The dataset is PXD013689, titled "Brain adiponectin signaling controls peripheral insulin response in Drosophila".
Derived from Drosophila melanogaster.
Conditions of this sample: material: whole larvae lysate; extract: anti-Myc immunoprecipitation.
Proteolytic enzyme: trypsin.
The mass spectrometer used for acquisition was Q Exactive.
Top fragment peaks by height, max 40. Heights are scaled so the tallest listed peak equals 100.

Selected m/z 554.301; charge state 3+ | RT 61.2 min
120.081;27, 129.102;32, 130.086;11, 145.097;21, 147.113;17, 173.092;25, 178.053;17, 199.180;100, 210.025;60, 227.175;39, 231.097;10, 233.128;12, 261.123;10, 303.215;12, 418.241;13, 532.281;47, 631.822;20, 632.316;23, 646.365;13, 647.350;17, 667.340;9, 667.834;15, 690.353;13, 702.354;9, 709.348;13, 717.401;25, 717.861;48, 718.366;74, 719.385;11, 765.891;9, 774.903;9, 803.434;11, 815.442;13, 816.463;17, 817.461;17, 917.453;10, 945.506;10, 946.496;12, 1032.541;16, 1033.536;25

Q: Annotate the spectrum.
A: 147.11 = y1, 303.22 = y2, 646.37 = y5, 717.40 = y6, 816.46 = y7, 945.51 = y8, 1032.54 = y9, 631.82 = y11^2, 667.34 = y12^2, 717.86 = y13^2, 227.18 = b2, 129.10 = y1-H2O, 130.09 = y1-NH3, 709.35 = y13-NH3^2, 765.89 = y14-NH3^2, 199.18 = a2, 145.10 = internal TA-CO, 173.09 = internal TA, 231.10 = internal TE, 718.37 = y13^2 iso1, 817.46 = y7 iso1

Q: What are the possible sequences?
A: LLTATESEVATQNRK (confidence 99%)